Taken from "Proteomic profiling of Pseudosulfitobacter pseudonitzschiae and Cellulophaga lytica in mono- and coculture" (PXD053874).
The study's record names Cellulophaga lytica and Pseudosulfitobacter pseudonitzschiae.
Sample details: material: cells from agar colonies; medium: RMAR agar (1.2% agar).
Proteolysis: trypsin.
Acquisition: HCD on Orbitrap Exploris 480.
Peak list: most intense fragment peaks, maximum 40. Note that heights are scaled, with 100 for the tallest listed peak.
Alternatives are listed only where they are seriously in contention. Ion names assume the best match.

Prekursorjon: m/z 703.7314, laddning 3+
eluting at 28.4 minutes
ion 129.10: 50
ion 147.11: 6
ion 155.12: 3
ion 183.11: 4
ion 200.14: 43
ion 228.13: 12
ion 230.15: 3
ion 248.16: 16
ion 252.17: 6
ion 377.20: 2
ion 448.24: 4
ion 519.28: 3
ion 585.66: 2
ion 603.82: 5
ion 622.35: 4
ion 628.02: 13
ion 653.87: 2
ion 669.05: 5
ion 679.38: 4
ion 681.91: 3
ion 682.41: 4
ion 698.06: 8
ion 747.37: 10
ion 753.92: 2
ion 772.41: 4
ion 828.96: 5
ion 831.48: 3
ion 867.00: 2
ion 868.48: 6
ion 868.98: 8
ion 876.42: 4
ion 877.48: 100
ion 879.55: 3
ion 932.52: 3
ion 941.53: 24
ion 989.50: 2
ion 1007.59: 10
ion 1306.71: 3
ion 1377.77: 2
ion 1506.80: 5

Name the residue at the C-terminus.
K (lysine).

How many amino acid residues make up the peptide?
A total of 19 residues.

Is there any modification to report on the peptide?
No, none.

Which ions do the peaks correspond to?
y1-18 (129.10); y1 (147.11); a2 (200.14); b2 (228.13); y2-18 (230.15); y2 (248.16); y3 (377.20); y4 (448.24); y5 (519.28); y17^3 (628.02); y12^2 (679.38); b12^2 (681.91); b12^2 M+1 (682.41); prec-17^3 (698.06); y7 (747.37); y14^2 (772.41); y15^2 (828.96); b15^2 (831.48); b16^2 (867.00); y16-18^2 (868.48); y16-17^2 (868.98); y8 (876.42); y16^2 (877.48); y17-18^2 (932.52); y17^2 (941.53); y9 (989.50); b9 (1007.59)

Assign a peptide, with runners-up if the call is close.
* NIKPLADRVLIEPMAAETK, probability 0.99